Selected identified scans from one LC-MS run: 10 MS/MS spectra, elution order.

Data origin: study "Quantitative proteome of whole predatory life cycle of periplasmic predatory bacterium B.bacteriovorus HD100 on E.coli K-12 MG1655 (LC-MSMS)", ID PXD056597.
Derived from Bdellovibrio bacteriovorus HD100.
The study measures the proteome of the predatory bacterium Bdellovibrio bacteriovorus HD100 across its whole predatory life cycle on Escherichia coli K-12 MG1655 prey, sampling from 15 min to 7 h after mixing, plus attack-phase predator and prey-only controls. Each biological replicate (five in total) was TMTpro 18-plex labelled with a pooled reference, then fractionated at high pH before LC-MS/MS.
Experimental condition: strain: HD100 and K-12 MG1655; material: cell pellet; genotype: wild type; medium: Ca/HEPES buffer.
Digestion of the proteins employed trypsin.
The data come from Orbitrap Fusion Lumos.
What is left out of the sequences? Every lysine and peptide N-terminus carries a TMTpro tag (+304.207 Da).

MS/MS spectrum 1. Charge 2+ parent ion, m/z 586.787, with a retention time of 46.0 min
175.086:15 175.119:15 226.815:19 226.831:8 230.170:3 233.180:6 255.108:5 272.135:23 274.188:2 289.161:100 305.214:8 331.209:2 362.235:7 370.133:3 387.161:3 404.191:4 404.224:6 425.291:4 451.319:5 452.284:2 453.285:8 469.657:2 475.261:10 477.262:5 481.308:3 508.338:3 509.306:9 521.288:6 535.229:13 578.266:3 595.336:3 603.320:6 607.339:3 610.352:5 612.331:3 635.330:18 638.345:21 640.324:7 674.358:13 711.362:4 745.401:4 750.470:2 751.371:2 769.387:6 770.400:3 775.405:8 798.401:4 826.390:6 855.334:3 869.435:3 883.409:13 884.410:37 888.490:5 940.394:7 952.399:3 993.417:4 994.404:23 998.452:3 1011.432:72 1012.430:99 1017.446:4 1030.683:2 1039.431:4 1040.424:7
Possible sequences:
* GFEMDNR | 99%
Elemental formula: C43[13C]7H78N12[15N]2O16S; Protein: Uncharacterized protein (Bd0382, Q6MQS8); Residues: 256-262
Peak identities: 175.119 y1 | 289.161 y2 | 404.191 y3 | 535.229 y4 | 362.235 b1 | 509.306 b2 | 638.345 b3 | 769.387 b4 | 884.410 b5 | 998.452 b6 | 272.135 y2-NH3 | 387.161 y3-NH3 | 751.371 b4-H2O | 481.308 a2 | 610.352 a3 | 305.214 cleaved tag

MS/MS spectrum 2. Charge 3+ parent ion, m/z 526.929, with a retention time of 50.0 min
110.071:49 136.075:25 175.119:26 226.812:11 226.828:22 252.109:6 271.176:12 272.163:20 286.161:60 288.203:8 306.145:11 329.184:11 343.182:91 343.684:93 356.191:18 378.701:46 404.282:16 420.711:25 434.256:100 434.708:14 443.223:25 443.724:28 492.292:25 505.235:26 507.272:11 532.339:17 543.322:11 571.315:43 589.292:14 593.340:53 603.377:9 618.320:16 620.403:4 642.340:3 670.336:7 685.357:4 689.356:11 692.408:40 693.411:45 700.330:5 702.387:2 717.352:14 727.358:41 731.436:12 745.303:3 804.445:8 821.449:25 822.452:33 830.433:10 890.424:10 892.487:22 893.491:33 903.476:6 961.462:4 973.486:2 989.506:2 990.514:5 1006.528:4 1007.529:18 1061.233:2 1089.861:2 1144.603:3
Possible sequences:
* DSYGYALSGGER | 90%
Elemental formula: C62[13C]7H104N16[15N]2O24; Protein: ABC-type nitrate transporter, ATPase component (nrtD, Q6MPL0); Residues: 131-142
Peak identities: 175.119 y1 | 505.235 y5 | 618.320 y6 | 689.356 y7 | 507.272 b2 | 670.336 b3 | 727.358 b4 | 890.424 b5 | 961.462 b6 | 642.340 a3 | 136.075 immonium Y
Probably co-isolated: EHNAEVTGFIR, charge 3, m/z 526.28; its peaks: 288.203 y2 | 492.292 y4 | 571.315 b2 | 593.340 y5 | 685.357 b3 | 692.408 y6 | 821.449 y7 | 892.487 y8 | 1006.528 y9

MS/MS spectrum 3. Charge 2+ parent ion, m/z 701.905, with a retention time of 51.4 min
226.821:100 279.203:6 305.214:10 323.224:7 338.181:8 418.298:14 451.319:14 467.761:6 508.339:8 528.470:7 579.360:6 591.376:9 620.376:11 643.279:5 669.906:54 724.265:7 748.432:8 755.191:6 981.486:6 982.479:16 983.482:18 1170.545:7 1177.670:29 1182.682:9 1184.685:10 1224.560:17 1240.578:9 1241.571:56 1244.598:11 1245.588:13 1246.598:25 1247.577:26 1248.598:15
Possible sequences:
* LMAQM[Oxidation]GK | 90%
Elemental formula: C48[13C]14H109N11[15N]4O16S2; Protein: Chaperone protein HtpG (htpG, P61184); Residues: 546-552
Peak identities: 451.319 y1 | 508.339 y2 | 418.298 b1 | 620.376 b3 | 748.432 b4 | 591.376 y3-CH4SO | 669.906 parent-CH4SO^2+ | 305.214 cleaved tag

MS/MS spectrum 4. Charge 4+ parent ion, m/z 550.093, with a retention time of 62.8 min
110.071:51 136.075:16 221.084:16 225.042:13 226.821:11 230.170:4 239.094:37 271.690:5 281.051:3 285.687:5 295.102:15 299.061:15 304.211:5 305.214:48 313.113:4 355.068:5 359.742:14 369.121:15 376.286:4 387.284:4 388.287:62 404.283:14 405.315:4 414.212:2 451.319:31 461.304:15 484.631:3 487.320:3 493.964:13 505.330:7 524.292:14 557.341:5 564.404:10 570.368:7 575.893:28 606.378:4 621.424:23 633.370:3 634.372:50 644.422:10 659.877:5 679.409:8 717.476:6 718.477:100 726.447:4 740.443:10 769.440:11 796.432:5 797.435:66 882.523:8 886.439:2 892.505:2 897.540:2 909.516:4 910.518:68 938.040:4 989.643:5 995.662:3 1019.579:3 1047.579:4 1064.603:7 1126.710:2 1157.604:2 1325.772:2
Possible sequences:
* VTEYLHKPGIK | 99%
Elemental formula: C84[13C]21H172N18[15N]6O25; Protein: Putative N-acetylglucosaminyltransferase (Bd1672, Q6MMG0); Residues: 120-130
Peak identities: 451.319 y1 | 564.404 y2 | 621.424 y3 | 718.477 y4 | 359.742 y4^2+ | 575.893 y5^2+ | 644.422 y6^2+ | 897.540 y10^2+ | 404.283 b1 | 505.330 b2 | 634.372 b3 | 797.435 b4 | 910.518 b5 | 1047.579 b6 | 524.292 b6^2+ | 740.443 b7^2+ | 493.964 b7^3+ | 487.320 b2-H2O | 892.505 b5-H2O | 376.286 a1 | 606.378 a3 | 769.440 a4 | 882.523 a5 | 1019.579 a6 | 414.212 internal YLH | 570.368 internal HK | 110.071 immonium H | 136.075 immonium Y | 305.214 cleaved tag

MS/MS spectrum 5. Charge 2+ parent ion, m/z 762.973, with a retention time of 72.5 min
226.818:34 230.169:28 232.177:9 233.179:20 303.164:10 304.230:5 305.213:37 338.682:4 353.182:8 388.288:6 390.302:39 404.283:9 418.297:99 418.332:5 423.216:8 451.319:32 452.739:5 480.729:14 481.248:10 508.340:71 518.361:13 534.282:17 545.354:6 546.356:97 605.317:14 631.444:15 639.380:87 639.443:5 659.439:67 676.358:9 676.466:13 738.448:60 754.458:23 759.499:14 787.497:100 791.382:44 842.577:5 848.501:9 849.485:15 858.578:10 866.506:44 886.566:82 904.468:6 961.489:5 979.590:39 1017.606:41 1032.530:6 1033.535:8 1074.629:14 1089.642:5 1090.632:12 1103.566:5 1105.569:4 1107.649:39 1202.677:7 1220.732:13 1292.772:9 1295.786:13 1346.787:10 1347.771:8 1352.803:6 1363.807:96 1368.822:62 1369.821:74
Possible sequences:
* LQLQVMGK | 99%
Elemental formula: C56[13C]14H123N13[15N]4O17S; Protein: PLD phosphodiesterase domain-containing protein (Bd3603, Q6MHE6); Residues: 650-657
Peak identities: 451.319 y1 | 508.340 y2 | 639.380 y3 | 738.448 y4 | 866.506 y5 | 979.590 y6 | 1107.649 y7 | 418.297 b1 | 546.356 b2 | 659.439 b3 | 787.497 b4 | 886.566 b5 | 1017.606 b6 | 1074.629 b7 | 849.485 y5-NH3 | 1090.632 y7-NH3 | 390.302 a1 | 518.361 a2 | 631.444 a3 | 759.499 a4 | 754.458 parent-NH3^2+ | 305.213 cleaved tag

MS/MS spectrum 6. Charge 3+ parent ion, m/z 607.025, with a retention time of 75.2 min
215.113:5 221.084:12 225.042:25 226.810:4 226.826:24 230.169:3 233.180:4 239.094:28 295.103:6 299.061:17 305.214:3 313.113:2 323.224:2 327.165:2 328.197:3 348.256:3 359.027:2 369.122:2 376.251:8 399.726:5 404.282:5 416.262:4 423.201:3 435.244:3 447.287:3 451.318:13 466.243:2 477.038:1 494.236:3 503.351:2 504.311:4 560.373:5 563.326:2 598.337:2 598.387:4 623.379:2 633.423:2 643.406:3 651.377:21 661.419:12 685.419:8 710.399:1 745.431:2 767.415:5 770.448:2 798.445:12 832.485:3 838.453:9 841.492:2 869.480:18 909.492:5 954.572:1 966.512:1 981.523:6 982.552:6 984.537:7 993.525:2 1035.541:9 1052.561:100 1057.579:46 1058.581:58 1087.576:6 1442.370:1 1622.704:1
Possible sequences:
* VVGTPTQFSFK | 90%
Elemental formula: C73[13C]14H137N15[15N]4O22; Protein: Serine--tRNA ligase (serS, Q6MRK1); Residues: 133-143
Peak identities: 451.318 y1 | 598.387 y2 | 685.419 y3 | 832.485 y4 | 404.282 b1 | 503.351 b2 | 560.373 b3 | 661.419 b4 | 643.406 b4-H2O | 633.423 a4 | 305.214 cleaved tag

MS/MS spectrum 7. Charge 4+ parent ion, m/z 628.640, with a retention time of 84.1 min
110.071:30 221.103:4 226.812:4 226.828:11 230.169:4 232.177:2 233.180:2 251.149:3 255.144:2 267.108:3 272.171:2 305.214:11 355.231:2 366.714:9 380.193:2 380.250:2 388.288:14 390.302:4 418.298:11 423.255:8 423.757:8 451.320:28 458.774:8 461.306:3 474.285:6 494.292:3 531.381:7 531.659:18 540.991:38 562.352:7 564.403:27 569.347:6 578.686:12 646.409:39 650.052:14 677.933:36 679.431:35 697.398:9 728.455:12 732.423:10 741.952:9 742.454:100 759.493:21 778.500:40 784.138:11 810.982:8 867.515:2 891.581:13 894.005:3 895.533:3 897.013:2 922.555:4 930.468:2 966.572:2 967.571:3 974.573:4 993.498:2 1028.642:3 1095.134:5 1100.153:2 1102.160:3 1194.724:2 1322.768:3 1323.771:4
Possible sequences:
* LIDLYKEHLVDLK | 99%
Elemental formula: C99[13C]21H198N20[15N]6O30; Protein: ATP-dependent RNA helicase (rhlB, Q6MHS8); Residues: 153-165
Peak identities: 451.320 y1 | 564.403 y2 | 679.431 y3 | 778.500 y4 | 891.581 y5 | 1028.642 y6 | 418.298 b1 | 531.381 b2 | 646.409 b3 | 759.493 b4 | 922.555 b5 | 677.933 b6^2+ | 742.454 b7^2+ | 810.982 b8^2+ | 540.991 b8^3+ | 578.686 b9^3+ | 974.573 b11^2+ | 650.052 b11^3+ | 390.302 a1 | 251.149 internal HL | 267.108 internal EH | 380.193 internal EHL | 562.352 internal KE | 110.071 immonium H | 305.214 cleaved tag

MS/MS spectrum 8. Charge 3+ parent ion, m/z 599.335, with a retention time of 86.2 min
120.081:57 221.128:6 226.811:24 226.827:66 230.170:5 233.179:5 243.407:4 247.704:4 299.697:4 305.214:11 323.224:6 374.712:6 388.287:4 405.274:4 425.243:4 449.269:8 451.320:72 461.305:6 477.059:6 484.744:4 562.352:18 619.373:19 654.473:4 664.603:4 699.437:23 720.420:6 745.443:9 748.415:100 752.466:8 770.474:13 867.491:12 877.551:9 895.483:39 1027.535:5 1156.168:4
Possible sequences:
* SGLGEFMATFK | 99%
Elemental formula: C70[13C]14H132N14[15N]4O22S; Protein: Flagellar protein FliL (fliL, Q6MPP4); Residues: 118-128
Peak identities: 451.320 y1 | 299.697 y2^2+ | 699.437 y3 | 770.474 y4 | 449.269 b2 | 562.352 b3 | 619.373 b4 | 748.415 b5 | 895.483 b6 | 752.466 y4-H2O | 720.420 a5 | 867.491 a6 | 120.081 immonium F | 305.214 cleaved tag

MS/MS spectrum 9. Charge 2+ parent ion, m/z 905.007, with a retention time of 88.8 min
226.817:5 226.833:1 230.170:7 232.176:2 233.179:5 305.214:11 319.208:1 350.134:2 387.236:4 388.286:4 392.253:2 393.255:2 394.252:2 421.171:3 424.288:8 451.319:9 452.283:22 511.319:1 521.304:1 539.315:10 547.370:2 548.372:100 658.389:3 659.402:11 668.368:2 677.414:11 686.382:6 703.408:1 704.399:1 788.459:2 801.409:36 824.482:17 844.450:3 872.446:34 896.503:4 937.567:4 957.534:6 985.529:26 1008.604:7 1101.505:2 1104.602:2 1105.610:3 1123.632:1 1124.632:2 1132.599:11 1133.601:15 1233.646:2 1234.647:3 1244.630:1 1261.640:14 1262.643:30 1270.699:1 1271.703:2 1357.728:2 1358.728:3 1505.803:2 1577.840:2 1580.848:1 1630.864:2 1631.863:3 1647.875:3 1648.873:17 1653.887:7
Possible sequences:
* FSFDAIFEPK | 99%
Elemental formula: C75[13C]14H131N13[15N]4O22; Protein: ABC-type Dipeptide transport protein, periplasmic (dppA, Q6MQU9); Residues: 116-125
Peak identities: 451.319 y1 | 548.372 y2 | 677.414 y3 | 824.482 y4 | 937.567 y5 | 1008.604 y6 | 1123.632 y7 | 1270.699 y8 | 1357.728 y9 | 452.283 b1 | 539.315 b2 | 686.382 b3 | 801.409 b4 | 872.446 b5 | 985.529 b6 | 1132.599 b7 | 1261.640 b8 | 659.402 y3-H2O | 1105.610 y7-H2O | 521.304 b2-H2O | 668.368 b3-H2O | 424.288 a1 | 511.319 a2 | 658.389 a3 | 844.450 a5 | 957.534 a6 | 1104.602 a7 | 1233.646 a8 | 350.134 internal SFD | 421.171 internal SFDA | 305.214 cleaved tag | 1133.601 b7 M+1 | 1271.703 y8 M+1

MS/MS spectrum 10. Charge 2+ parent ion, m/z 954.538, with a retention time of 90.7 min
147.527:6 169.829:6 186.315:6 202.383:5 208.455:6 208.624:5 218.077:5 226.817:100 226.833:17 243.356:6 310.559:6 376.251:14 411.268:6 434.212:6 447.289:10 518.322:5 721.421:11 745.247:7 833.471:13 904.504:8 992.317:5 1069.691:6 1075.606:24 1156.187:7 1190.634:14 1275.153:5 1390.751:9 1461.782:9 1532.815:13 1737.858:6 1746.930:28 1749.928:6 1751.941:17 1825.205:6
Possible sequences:
* AAASIDALLSSAASLSR | 90%
Elemental formula: C75[13C]7H143N21[15N]2O28; Protein: Putative soluble lytic transglycosylase (mltE, Q6MNV6); Residues: 152-168
Peak identities: 1075.606 y11 | 1190.634 y12 | 1390.751 y14 | 1461.782 y15 | 1532.815 y16 | 376.251 b1 | 447.289 b2 | 518.322 b3 | 833.471 b6 | 904.504 b7